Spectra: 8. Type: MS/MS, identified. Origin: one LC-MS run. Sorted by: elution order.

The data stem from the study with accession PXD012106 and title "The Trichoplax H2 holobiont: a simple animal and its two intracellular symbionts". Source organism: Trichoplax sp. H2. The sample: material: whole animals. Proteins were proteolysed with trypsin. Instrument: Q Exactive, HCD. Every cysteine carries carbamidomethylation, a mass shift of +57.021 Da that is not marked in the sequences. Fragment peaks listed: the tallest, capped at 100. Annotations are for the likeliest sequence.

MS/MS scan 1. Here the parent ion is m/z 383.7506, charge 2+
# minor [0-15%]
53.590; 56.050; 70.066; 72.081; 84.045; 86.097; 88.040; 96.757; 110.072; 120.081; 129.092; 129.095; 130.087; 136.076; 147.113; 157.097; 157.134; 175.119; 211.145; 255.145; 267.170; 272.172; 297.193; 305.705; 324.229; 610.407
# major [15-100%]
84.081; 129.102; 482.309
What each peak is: y1 +R (175.119), y2 +P (272.172), y4 +PI (482.309), y5 +K (610.407), y5(2+) (305.705), b2 +GV (157.097), y2-17 (255.145), y5-17(2+) (297.193), a2 (129.102), int PI (211.145), P immonium (70.066), V immonium (72.081), K-17 immonium (84.081), L/I immonium (86.097)
Possible identities: {"GVKPIPR": "fairly high, 90%"}
Elemental formula: C35H63N11O8 | Calculated monoisotopic mass: 765.4861 Da | Precursor error: +0.7 ppm | Source protein: Sortilin-related receptor (TRIADDRAFT_62104, B3SCU9)

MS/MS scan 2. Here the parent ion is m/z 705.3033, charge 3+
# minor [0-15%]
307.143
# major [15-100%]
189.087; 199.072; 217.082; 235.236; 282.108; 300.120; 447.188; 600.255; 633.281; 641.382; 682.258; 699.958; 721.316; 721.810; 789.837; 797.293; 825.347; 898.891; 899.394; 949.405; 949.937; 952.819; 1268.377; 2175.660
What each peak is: y2 +CK (307.143), y5 +CNT (682.258), y6 +D (797.293), y12(2+) (721.316), y13(2+) +H (789.837), y14(2+) +A (825.347), y15(2+) +F (898.891), y16(2+) +T (949.405), y16(3+) (633.281), b2 +DT (217.082), b2-18 (199.072), b3-18 (300.120), b4-18 (447.188), a2 (189.087), y15(2+) M+1 (899.394)
Possible identities: {"DTTFAHGETTKQDCNTCK": "fairly high, 90%"}
Elemental formula: C84H132N26O34S2 | Calculated monoisotopic mass: 2112.8841 Da | Precursor error: +1.9 ppm | Source protein: VWFC domain-containing protein (TRIADDRAFT_64394, B3SCG0)

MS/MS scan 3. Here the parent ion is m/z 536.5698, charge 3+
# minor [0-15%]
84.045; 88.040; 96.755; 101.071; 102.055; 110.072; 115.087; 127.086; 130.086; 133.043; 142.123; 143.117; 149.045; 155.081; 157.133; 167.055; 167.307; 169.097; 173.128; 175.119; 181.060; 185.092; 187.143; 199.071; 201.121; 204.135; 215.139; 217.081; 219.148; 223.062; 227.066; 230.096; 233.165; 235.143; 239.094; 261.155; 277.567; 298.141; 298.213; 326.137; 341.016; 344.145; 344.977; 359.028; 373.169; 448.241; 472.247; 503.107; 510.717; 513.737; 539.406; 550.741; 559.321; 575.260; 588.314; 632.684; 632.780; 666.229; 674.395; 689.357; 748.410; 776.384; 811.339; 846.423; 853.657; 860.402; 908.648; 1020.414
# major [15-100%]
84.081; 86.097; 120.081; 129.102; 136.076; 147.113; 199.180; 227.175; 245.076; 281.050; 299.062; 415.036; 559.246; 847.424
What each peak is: y1 +K (147.113), y2 +G (204.135), y3 +G (261.155), y6 +PGC (575.260), y8 +ER (860.402), y9(2+) +C (510.717), y10(2+) +P (559.246), y11(2+) +F (632.780), b2 +ED (245.076), b3 +V (344.145), y1-18 (129.102), y1-17 (130.086), b2-18 (227.066), b3-18 (326.137), a1 (102.055), a2 (217.081), E-18 immonium (84.045), K-17 immonium (84.081), D immonium (88.040), F immonium (120.081), C(cam) immonium (133.043)
Possible identities: {"EDVFPCERPGCGGK": "high, 99%"}
Elemental formula: C66H102N20O23S2 | Calculated monoisotopic mass: 1606.6868 Da | Precursor error: +0.5 ppm | Source protein: protein-synthesizing GTPase (TRIADDRAFT_37737, B3RYA1)
Probably co-isolated: IIASTLNEGR [z=2] - y1 (175.119), b2 (227.175), b3 (298.213), y6 (689.357), y7 (776.384), y8 (847.424)

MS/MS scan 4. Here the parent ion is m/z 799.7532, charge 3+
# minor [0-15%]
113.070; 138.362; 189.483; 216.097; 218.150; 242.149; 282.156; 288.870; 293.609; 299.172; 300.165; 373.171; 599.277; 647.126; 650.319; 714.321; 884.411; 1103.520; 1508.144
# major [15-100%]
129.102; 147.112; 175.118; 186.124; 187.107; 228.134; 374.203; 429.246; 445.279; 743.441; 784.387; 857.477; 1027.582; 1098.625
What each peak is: y1 +K (147.112), y2 +A (218.150), y4 +NL (445.279), y7 +NAL (743.441), y8 +N (857.477), y8(2+) (429.246), y10 +GL (1027.582), y11 +A (1098.625), b4 (300.165), b9 (784.387), b15(2+) (650.319), y1-18 (129.102), b4-18 (282.156), int GK (186.124), int TN (216.097), int LN (228.134), int AGL (242.149), int NAL (299.172)
Possible identities: {"GGGKPTSAQGSGTNVAGLNNALNLAK": "fairly high, 90%"}
Elemental formula: C99H169N33O36 | Calculated monoisotopic mass: 2396.2408 Da | Precursor error: -1.3 ppm | Source protein: Alanine--tRNA ligase (TRIADDRAFT_23916, B3RVT0)

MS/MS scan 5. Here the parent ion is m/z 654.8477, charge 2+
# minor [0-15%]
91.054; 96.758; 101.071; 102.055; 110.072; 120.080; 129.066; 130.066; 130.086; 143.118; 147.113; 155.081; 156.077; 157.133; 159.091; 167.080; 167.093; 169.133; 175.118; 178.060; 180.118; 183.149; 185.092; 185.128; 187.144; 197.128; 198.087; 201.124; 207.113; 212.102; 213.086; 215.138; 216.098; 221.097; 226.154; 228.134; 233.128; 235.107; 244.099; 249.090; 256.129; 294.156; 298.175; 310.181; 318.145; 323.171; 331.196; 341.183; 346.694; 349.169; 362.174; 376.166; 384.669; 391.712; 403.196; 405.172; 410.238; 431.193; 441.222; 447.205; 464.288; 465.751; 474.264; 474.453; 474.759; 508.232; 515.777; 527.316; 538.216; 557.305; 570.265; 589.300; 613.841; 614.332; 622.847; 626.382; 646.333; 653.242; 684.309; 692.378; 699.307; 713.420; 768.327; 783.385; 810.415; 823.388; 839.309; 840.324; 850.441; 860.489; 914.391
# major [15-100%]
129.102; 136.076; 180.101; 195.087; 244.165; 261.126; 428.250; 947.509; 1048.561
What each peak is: y1 +K (147.113), y2 +P (244.165), y3 +S (331.196), y4 +P (428.250), y5 +V (527.316), y6 +V (626.382), y7 +S (713.420), y8 +F (860.489), y9 +S (947.509), y9(2+) (474.264), y10 +T (1048.561), b2 +IM(ox) (261.126), b3 +T (362.174), y1-18 (129.102), y1-17 (130.086), y2-18 (226.154), y4-18 (410.238), y9-17(2+) (465.751), y10-18(2+) (515.777), y11-18(2+) (589.300), b2-64 (197.128), b3-64 (298.175), b4-18 (431.193), a2 (233.128), precursor-64(2+) (622.847), precursor-17(2+) (646.333), F immonium (120.080)
Possible identities: {"IM(ox)TSFSVVPSPK": "high, 99%"}
Elemental formula: C59H97N13O18S | Calculated monoisotopic mass: 1307.6795 Da | Precursor error: +1.0 ppm | Source protein: Tubulin beta chain (TRIADDRAFT_22309, B3RS67)
Probably co-isolated: GHVFEESQTPGTPMFAVK [z=3] - b2 (195.087), b3 (294.156), b4 (441.222), y4 (464.288), b5 (570.265), y6 (692.378), b6 (699.307), y8 (850.441), b8 (914.391)

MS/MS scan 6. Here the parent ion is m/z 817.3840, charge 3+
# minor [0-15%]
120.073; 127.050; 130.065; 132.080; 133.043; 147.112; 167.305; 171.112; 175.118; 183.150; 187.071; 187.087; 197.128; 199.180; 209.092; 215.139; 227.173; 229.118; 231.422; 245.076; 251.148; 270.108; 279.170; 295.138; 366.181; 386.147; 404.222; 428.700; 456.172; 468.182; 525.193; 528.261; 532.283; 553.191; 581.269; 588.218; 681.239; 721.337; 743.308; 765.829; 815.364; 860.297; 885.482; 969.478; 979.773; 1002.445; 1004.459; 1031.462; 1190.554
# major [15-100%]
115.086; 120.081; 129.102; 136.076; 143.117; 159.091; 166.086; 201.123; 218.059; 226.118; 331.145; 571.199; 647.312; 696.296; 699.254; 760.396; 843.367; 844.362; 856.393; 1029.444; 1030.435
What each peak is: y1 +R (175.118), y3 +TQ (404.222), y4 +Q (532.283), y5 +D (647.312), y6 +L (760.396), y8 +DE (1004.459), y9 +W (1190.554), b6 (743.308), b7 +L (856.393), b7(2+) (428.700), b8 +L (969.478), y16-17(2+) (1031.462), Y immonium (136.076), W immonium (159.091)
Possible identities: {"AYHQENLLQYWDELDQTQR": "high, 99%"}
Elemental formula: C108H156N30O36 | Calculated monoisotopic mass: 2449.1299 Da | Precursor error: +0.1 ppm | Source protein: UDP-N-acetylglucosamine diphosphorylase (TRIADDRAFT_20208, B3RKP9)

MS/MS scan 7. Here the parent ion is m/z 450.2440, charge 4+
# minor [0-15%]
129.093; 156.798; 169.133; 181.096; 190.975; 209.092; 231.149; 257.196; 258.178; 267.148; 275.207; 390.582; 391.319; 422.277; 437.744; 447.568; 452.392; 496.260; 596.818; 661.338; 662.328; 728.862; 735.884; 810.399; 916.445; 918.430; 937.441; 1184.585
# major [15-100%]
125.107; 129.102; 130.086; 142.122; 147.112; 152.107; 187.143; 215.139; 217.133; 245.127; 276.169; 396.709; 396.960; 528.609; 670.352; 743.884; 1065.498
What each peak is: y1 +K (147.112), y2 +K (275.207), y3 +F (422.277), y9(2+) (596.818), y10(2+) +F (670.352), y11(2+) +F (743.884), y11(3+) (496.260), y12(3+) +P (528.609), y12(4+) (396.709), b2 +LT (215.139), y1-18 (129.102), y1-17 (130.086), y2-18 (257.196), y2-17 (258.178), a2 (187.143), int PF-28 (217.133), int PF (245.127), int FK (276.169), y12(4+) M+1 (396.960)
Possible identities: {"LTPFFDRLEEQFKK": "high, 99%"}
Elemental formula: C85H128N20O23 | Calculated monoisotopic mass: 1796.9461 Da | Precursor error: +0.4 ppm | Source protein: glutathione transferase (TRIADDRAFT_63817, B3RU76)

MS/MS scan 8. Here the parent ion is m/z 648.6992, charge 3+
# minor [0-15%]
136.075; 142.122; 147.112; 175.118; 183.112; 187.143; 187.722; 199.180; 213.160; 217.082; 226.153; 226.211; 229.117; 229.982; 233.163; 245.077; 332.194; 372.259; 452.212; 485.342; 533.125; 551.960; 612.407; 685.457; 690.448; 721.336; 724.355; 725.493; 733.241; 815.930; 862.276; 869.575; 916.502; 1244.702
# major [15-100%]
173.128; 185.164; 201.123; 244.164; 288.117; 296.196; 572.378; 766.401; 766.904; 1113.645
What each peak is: y1 +K (147.112), y2 +P (244.164), y3 +K (372.259), y4 +L (485.342), y5 +S (572.378), y6 +L (685.457), y8 +AL (869.575), y10 +ED (1113.645), y14(2+) (766.401), y15(2+) +V (815.930), b2 +IS (201.123), y2-18 (226.153), b2-18 (183.112), b3-18 (296.196), a2 (173.128), int LV-28 (185.164), int LV (213.160), int TD (217.082), int ED (245.077), int TDA (288.117), y14(2+) M+1 (766.904)
Possible identities: {"ISLVTDAMEDALLSLKPK": "fairly high, 90%"}
Elemental formula: C86H150N20O28S | Calculated monoisotopic mass: 1943.0649 Da | Precursor error: +5.6 ppm | Source protein: Uncharacterized protein (TRIADDRAFT_15365, B3RT67)